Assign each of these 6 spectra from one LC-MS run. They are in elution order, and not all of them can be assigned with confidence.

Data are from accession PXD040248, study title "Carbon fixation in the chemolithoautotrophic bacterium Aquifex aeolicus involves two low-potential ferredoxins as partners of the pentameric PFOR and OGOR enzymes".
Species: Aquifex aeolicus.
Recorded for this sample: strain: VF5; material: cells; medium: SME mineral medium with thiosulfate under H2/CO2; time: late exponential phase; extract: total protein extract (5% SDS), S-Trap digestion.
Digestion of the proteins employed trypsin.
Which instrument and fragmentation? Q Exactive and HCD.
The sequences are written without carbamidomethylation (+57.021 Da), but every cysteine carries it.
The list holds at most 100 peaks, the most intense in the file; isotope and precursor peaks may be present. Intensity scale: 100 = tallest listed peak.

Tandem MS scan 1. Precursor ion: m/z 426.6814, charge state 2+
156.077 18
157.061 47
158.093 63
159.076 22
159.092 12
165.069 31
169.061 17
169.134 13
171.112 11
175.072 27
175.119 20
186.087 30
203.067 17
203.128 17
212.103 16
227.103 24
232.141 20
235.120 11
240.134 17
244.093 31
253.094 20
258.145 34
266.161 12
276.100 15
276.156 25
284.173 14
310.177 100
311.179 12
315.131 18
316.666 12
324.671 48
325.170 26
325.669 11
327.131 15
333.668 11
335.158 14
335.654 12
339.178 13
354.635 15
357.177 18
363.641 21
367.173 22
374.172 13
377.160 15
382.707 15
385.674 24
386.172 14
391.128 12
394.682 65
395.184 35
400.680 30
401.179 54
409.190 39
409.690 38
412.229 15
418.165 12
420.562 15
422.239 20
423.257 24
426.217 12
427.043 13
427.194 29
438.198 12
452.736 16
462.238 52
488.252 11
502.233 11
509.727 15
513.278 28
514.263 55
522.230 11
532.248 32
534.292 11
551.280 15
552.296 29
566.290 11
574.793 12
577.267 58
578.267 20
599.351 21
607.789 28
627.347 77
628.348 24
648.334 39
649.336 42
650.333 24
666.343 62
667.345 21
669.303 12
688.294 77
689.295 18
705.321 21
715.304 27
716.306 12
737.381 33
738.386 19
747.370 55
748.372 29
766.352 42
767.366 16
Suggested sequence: unknown

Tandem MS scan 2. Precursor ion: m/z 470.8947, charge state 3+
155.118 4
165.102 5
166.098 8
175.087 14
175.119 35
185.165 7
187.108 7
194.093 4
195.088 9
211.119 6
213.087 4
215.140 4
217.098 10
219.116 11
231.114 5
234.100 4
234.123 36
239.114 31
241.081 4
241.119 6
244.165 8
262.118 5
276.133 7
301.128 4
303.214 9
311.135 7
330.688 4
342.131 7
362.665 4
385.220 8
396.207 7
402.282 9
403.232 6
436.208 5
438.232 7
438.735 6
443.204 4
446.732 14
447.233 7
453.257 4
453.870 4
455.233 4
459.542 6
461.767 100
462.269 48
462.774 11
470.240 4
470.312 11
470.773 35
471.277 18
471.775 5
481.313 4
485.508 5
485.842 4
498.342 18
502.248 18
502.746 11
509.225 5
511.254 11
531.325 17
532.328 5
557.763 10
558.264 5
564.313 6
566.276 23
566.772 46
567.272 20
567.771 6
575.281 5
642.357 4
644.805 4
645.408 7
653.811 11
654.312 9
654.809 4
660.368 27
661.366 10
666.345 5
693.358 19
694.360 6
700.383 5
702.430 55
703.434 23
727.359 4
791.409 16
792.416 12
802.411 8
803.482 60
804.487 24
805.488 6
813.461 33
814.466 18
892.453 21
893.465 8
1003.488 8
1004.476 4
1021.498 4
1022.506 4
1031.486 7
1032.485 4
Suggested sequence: not identified
Seems to contain ions of: HTGFPILR, charge 2, m/z 470.77; its peaks: 175.12 y1 | 239.11 b2 | 443.20 b4 | 498.34 y4 | 645.41 y5 | 702.43 y6 | 803.48 y7

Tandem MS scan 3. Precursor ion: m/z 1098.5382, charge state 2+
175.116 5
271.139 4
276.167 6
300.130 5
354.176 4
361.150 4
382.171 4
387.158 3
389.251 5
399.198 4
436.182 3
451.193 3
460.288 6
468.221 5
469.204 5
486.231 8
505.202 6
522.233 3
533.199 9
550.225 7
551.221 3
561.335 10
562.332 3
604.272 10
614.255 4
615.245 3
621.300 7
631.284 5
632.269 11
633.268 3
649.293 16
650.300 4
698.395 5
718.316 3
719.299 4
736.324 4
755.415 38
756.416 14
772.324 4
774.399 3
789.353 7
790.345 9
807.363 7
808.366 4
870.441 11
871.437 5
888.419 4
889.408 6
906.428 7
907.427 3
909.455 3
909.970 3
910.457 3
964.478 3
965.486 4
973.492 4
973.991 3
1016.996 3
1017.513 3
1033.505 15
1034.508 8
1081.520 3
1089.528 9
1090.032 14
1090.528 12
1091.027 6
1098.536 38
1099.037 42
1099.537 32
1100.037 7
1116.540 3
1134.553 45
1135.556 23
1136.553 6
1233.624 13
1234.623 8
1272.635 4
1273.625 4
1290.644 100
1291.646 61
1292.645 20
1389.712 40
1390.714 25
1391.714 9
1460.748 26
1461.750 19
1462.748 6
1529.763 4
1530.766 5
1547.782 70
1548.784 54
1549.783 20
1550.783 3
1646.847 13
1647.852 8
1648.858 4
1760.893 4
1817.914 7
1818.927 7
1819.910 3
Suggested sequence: no reliable match

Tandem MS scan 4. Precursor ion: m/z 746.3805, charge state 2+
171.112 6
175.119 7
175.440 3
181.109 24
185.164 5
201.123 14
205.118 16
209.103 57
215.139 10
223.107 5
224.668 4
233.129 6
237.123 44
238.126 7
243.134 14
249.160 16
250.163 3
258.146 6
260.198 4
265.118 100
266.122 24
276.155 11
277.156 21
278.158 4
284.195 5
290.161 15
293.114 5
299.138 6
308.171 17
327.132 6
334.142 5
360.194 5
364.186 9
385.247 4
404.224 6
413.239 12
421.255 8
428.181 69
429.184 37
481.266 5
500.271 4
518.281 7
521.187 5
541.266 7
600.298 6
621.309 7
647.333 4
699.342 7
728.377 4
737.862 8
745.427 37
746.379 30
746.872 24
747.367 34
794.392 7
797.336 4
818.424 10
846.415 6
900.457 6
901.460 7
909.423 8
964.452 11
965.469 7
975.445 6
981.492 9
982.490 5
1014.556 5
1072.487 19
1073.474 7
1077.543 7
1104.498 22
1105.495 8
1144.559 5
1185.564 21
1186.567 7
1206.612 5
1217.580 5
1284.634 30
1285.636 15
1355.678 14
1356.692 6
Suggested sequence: no peptide assigned
Seems to contain ions of: HAVLYDFEEIEK, charge 2, m/z 746.87; its peaks: 209.10 b2 | 276.16 y2 | 308.17 b3 | 421.26 b4 | 518.28 y4 | 699.34 b6 | 794.39 y6 | 846.42 b7 | 909.42 y7 | 1072.49 y8 | 1104.50 b9 | 1185.56 y9 | 1217.58 b10 | 1284.63 y10 | 1355.68 y11

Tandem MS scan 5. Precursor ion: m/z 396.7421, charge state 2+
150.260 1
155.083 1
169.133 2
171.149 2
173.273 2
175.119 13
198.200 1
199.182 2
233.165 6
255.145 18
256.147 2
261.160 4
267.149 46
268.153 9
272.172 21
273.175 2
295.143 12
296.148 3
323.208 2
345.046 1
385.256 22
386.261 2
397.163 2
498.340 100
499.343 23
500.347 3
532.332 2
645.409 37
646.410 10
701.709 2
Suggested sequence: no reliable match

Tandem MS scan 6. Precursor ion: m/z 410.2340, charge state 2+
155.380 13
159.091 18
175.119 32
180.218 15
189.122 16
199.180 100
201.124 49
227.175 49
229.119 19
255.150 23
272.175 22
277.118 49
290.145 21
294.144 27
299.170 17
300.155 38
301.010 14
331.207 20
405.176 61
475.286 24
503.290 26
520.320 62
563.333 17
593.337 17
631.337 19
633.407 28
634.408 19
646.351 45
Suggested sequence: LIFEQAV
ID confidence: speculative, 30%
Interpreted peaks: 189.12 y2 | 199.18 a2 | 227.18 b2 | 299.17 y3-H2O | 300.16 y3-NH3 | 405.18 internal-FEQ | 503.29 b4 | 631.34 b5